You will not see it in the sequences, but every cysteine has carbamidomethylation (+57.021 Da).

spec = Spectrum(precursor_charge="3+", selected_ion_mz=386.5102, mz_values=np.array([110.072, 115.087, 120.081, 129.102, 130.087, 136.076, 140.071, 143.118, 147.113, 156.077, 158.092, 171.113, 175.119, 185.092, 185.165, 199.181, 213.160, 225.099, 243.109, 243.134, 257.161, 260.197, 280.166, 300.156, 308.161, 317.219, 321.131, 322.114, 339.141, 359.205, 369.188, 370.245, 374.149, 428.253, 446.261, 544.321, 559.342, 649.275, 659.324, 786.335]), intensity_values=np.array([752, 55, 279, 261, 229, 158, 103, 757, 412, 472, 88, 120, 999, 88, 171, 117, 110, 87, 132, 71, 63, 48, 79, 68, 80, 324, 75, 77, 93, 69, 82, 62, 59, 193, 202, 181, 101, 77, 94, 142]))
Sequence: GLSNHFQMSH (0.99)
Modifications: none
Mass error: +0.3 ppm
Bond coverage: 6 of 9
Precursor neutral mass: 1156.509 Da
Termini: one end was not made by the enzyme
Order not shown by the fragments: G1-L2, S3-N4, F6-Q7
Peak labels: imm. H = 110.072, imm. F = 120.081, a(2) = 143.118, y(1) = 156.077, b(2) = 171.113, y(2)-H2O = 225.099, y(2) = 243.109, int SNH-H2O = 321.131, int SNH = 339.141, y(3) = 374.149, y(5) = 649.275, y(6) = 786.335

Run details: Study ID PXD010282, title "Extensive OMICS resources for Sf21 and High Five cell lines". The study covers Spodoptera frugiperda and Trichoplusia ni. Conditions of this sample: strain: Sf21; material: cells; extract: tryptic peptides, high pH reversed-phase prefractionated; method: MaxQuant Andromeda peak list, HCD FTMS. Proteolytic enzyme: trypsin. Fragments with a clear isotope pattern were recalculated as singly charged ions.